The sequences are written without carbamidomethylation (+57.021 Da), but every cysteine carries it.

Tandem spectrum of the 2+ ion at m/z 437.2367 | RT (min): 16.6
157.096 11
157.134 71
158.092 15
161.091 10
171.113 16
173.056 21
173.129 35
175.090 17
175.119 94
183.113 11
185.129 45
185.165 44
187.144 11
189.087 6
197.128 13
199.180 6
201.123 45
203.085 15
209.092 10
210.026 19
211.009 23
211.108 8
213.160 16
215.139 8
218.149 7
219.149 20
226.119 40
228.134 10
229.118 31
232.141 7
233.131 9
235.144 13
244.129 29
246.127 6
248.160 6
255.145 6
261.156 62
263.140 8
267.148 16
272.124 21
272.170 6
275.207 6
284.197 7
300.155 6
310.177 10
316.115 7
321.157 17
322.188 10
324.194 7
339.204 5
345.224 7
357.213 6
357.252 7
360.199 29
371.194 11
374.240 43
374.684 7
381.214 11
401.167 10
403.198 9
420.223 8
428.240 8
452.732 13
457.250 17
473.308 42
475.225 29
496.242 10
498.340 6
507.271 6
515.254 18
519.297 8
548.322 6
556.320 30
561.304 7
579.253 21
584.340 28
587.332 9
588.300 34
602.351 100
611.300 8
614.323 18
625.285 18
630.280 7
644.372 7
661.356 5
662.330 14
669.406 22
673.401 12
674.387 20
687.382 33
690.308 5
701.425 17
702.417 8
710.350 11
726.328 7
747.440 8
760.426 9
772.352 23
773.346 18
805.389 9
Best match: DGVEVLNK
ID confidence: 99%
Other contenders: none
Modifications: none; Calculated monoisotopic mass: 872.4603 Da; Error: -1.7 ppm; Backbone bonds with an ion: 5 of 7; Measured neutral mass: 872.459 Da
Matched peaks:
173.06  b(2)
244.13  a(3)
261.16  y(2)
272.12  b(3)
357.21  y(3)-NH3
374.24  y(3)
401.17  b(4)
473.31  y(4)
584.34  y(5)-H2O
602.35  y(5)
701.43  y(6)

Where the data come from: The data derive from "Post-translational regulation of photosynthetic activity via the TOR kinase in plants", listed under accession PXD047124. This one is from Nicotiana benthamiana. Recorded for this sample: material: leaf; treatment: biotin labelling; time: 2 h; extract: streptavidin enrichment of biotinylated proteins. For digestion, trypsin was used. Spectra were recorded on Q Exactive using HCD fragmentation.